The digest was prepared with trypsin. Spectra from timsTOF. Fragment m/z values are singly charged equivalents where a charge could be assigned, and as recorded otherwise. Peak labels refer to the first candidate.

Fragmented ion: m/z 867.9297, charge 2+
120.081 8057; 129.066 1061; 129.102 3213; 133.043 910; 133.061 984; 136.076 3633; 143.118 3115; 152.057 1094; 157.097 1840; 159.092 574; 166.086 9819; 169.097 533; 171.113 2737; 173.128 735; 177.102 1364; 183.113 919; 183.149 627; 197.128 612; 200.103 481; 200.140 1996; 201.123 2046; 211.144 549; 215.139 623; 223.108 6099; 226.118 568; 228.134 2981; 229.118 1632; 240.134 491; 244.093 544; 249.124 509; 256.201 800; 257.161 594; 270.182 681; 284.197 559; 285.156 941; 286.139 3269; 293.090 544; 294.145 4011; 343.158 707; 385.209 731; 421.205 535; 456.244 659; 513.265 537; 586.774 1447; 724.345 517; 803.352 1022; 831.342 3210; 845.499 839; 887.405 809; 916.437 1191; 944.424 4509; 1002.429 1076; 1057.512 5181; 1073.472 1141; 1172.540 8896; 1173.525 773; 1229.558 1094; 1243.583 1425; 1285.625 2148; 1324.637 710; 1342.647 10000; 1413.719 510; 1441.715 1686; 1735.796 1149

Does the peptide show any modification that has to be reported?
The answer is no.

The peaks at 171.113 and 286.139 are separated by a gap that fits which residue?
The interval measures 115.026 and matches aspartate (D), residue mass 115.027.

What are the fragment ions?
* 166.086 = y1
* 223.108 = y2
* 294.145 = y3
* 171.113 = b2
* 286.139 = b3
* 831.342 = b7
* 944.424 = b8
* 1057.512 = b9
* 1172.540 = b10
* 586.774 = b10^2
* 1285.625 = b11
* 1342.647 = b12
* 1441.715 = b13
* 1324.637 = b12-H2O
* 143.118 = a2
* 803.352 = a7
* 916.437 = a8
* 1413.719 = a13
* 129.066 = internal AG
* 129.102 = internal GV-CO
* 157.097 = internal GV
* 201.123 = internal ID-CO
* 228.134 = internal GVA
* 229.118 = internal ID
* 270.182 = internal IGV
* 285.156 = internal GVAG
* 385.209 = internal DIGV
* 120.081 = Imm-F
* 136.076 = Imm-Y

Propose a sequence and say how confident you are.
- VADYMNHLIDIGVAGF | 99%

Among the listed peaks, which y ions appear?
y1, y2 and y3.

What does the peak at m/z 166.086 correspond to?
The ion y1 gives the peak at m/z 166.086; it corresponds to the last residue (F), charge 1+.

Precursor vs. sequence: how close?
Compared with the calculated m/z (867.9296), the error amounts to +0.1 ppm.

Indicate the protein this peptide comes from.
Alpha-amylase 1 (Amy1, P00687), residues 194 to 209; it is shared, with other genes numbering 4.